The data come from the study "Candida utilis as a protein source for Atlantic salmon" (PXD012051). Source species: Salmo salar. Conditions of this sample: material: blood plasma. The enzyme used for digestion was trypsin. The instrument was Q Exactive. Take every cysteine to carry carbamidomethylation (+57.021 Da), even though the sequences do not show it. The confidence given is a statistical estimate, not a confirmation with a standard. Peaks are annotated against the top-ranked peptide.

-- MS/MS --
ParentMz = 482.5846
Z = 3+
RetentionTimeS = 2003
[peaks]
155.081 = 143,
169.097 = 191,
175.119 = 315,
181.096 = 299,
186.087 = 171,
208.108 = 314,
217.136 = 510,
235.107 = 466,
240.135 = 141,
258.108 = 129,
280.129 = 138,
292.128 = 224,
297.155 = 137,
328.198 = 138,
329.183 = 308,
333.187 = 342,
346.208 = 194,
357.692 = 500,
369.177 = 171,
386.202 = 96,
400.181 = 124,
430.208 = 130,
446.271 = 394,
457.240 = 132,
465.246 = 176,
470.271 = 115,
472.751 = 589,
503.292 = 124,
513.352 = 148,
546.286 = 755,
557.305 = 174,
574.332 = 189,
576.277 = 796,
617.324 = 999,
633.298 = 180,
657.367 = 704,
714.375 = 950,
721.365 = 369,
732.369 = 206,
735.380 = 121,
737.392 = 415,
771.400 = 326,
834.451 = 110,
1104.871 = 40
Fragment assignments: y3+ +QAK 346.21; y5+ +AE 546.29; y6+ +A 617.32; y7+ +P 714.38; y7++ 357.69; y8+ +G 771.40; y8++ 386.20; b5+ 576.28; b7+ +VG 732.37; y3-H2O+ 328.20; y3-NH3+ 329.18; y4-H2O+ 457.24; b4-H2O+ 430.21; b5-NH3++ 280.13; a2+ 235.11; int GP 155.08; int PA 169.10; int GQ 186.09; int PAA 240.14; int EQ 258.11; int GPAA 297.16; int PAAE 369.18; int AAEQ 400.18
ID: DFKGQVGPAAEQAK [highly likely]
PTMs: none; Molecular formula: C63H100N18O21; Error: +0.6 ppm; Intensity explained: 56%; Bonds covered: 6 of 13; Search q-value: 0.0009; From protein: Apolipoprotein A-I (APOA1, B5XBH3); Observed mass: 1444.732 Da; Specificity: one end was not made by the enzyme; Stretches of unproven order: D1-Q5, A10-E11, Q12-K14